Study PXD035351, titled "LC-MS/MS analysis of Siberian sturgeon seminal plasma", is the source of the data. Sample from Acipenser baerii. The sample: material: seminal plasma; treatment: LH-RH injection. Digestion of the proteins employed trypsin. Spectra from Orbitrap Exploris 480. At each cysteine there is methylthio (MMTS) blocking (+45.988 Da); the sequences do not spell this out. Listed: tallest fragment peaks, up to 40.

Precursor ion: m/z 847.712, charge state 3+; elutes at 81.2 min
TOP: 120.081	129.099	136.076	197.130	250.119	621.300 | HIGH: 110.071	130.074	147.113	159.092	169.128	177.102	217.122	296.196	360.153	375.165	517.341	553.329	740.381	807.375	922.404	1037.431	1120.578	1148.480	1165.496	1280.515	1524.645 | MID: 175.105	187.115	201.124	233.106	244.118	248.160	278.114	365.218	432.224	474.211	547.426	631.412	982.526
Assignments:
mz,ion
147.113,y1+ +K
248.160,y2+ +T
621.300,y5+ +GNW[+15.9949]
807.375,y6+ +W
922.404,y7+ +D
1037.431,y8+ +D
1165.496,y9+ +Q
1280.515,y10+ +D
1524.645,y12+ +PF
278.114,b2+ +NY
375.165,b3+ +P
432.224,y3-H2O+
1148.480,y9-NH3+
250.119,a2+
197.130,internal PV
201.124,internal SI
296.196,internal PVV
360.153,internal DPF
120.081,F immonium
136.076,Y immonium
159.092,W immonium
Plausible peptides:
1. NYPVVSIEDPFDQDDWGNW[+15.9949]TK [75%]
2. other [25%]
Observed mass: 2540.114 Da